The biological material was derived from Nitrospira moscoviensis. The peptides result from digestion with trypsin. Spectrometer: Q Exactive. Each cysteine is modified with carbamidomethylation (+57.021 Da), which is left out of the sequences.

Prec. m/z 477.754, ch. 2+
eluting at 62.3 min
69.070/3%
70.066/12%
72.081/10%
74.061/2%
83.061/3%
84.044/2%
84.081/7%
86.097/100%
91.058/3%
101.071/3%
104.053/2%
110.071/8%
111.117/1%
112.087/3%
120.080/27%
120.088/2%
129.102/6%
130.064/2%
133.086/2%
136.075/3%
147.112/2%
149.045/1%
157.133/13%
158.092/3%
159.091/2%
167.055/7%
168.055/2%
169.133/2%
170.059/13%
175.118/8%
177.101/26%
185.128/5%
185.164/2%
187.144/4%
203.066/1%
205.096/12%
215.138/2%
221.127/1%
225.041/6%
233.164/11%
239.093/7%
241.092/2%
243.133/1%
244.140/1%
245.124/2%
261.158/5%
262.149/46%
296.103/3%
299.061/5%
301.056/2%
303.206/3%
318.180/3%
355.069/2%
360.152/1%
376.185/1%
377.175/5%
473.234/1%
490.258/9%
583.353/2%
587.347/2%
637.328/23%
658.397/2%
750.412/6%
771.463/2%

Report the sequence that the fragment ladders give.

The precursor has m/z 477.754 and charge 2+, which gives a neutral mass of 953.493 Da.

y series, read from the C-terminus, beginning at water plus a proton (19.018):
y1 175.118: +156.100 = R
y2 262.149: +87.031 = S
y3 377.175: +115.026 = D
y4 490.258: +113.083 = L/I
y5 637.328: +147.070 = F
y6 750.412: +113.084 = L/I
How far from the last y ion to MH+? 204.09 = perhaps F + G (order unknown)

b ladder, read from the N-terminal end, beginning with a proton (1.007):
b2 205.096: +204.089 = perhaps F + G (order unknown)
b3 318.180: +113.084 = L/I

Together the steps give [gap 204.089]LFLDSR, with each open stretch written as its mass. Read L as L or I.

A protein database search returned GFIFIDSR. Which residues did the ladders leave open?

The gap of 204.089 is GF, calculated 204.090.
The whole peptide comes to 953.497 Da, against 953.493 measured.

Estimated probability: 0.99
Peak annotations: 86.097: immonium L/I, 112.087: immonium R-NH3, 120.080: immonium F, 158.092: y(1)-NH3, 175.118: y(1), 177.101: a(2), 203.066: internal DS, 205.096: b(2), 233.164: internal FI-CO, 244.140: y(2)-H2O, 245.124: y(2)-NH3, 261.158: internal FI, 262.149: y(2), 318.180: b(3), 360.152: y(3)-NH3, 376.185: internal FID, 377.175: y(3), 473.234: y(4)-NH3, 490.258: y(4), 637.328: y(5), 750.412: y(6)